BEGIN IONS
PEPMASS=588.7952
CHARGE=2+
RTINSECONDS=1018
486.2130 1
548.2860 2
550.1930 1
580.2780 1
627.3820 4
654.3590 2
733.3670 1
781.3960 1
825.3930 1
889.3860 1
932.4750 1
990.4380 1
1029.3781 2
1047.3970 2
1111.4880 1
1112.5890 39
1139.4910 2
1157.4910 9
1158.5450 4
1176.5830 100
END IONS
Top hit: RMM[Oxidation]DIPEIR
Certainty: 0.55
Also possible: RM[Oxidation]MDIPEIR (0.35)
Same sequence; the site is what is uncertain.
Species: Homo sapiens
Peak identities (top candidate):
486.2130 b4-CH4SO
580.2780 parent-NH3^2
627.3820 y5
825.3930 b7-CH4SO
889.3860 b7
1176.5830 parent

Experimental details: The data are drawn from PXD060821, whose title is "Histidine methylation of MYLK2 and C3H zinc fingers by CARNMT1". Species in the dataset: Caenorhabditis elegans and Homo sapiens. Experimental condition: strain: Flp-In T-REx 293 (HEK293-derived). Digestion of the proteins employed trypsin. Instrument = timsTOF Pro.